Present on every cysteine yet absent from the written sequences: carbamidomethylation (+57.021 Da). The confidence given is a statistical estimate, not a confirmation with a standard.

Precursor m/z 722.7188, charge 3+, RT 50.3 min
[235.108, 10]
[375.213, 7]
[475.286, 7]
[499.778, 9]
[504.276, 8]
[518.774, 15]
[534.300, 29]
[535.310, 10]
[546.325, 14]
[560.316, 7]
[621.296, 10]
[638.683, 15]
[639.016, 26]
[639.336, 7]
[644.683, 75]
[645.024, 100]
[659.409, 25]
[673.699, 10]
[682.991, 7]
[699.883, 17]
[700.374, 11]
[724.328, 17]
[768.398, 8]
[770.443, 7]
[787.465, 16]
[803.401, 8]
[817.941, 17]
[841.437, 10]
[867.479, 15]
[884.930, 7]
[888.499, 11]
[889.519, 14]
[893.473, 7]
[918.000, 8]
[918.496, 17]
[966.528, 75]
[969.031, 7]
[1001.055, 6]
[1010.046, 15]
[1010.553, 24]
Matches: {"FSPTVVHPGDLQTQLAVQTK": "99%"}
Molecular formula: C97H156N26O30
Monoisotopic mass: 2165.1481 Da
Precursor error: -6.2 ppm
Share of listed intensity explained: 48%
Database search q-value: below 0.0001
From protein: AP-2 complex subunit alpha-1 (AP2A1, O95782)
Protein positions: 791-810
Specificity: one end was not made by the enzyme
Order not shown by the fragments: V6-H7, P8-Q12, V17-K20
What each peak is: 475.286: y4+, 546.325: y5+, 659.409: y6+, 787.465: y7+, 888.499: y8+, 699.883: y13++, 817.941: y15++, 867.479: y16++, 918.000: y17++, 966.528: y18++, 1010.046: y19++, 673.699: y19+++, 235.108: b2+, 768.398: b7+, 770.443: y7-NH3+, 499.778: y9-H2O++, 1001.055: y19-H2O++, 534.300: internal PTVVH, 918.496: y17++ isotope, 1010.553: y19++ isotope

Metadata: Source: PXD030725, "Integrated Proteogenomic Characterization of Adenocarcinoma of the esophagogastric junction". Sample: Homo sapiens. Digestion enzyme: trypsin. The mass spectrometer was autoflex.